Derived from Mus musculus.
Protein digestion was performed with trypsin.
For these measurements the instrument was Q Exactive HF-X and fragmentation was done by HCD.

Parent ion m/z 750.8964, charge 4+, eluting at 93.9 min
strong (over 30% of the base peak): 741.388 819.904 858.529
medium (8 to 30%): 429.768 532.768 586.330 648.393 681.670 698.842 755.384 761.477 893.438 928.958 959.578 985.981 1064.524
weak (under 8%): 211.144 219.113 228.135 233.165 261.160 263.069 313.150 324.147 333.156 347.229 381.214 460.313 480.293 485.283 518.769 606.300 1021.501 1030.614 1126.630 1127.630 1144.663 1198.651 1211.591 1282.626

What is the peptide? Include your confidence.
DRQILDWHFANLEFANATPLSTLSLK
P(correct): 99%
Alternatives: none found

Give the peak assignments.
int(PL) = 211.14; int(FA) = 219.11; int(NL) = 228.14; int(WH) = 324.15; int(FAN) = 333.16; y3+ = 347.23; y8++ = 429.77; y4+ = 460.31; y9++ = 480.29; b8++ = 532.77; b9++ = 606.30; y6+ = 648.39; b11++ = 698.84; b6+ = 741.39; b12++ = 755.38; y7+ = 761.48; b13++ = 819.90; y8+ = 858.53; b14++ = 893.44; b15++ = 928.96; y9+ = 959.58; b16++ = 985.98; b17++ = 1021.50; y10+ = 1030.61; b8+ = 1064.52; y11-NH3+ = 1127.63; y11+ = 1144.66; b9+ = 1211.59; b10+ = 1282.63

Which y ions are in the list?
y3, y4, y6, y7, y8, y9, y10 and y11.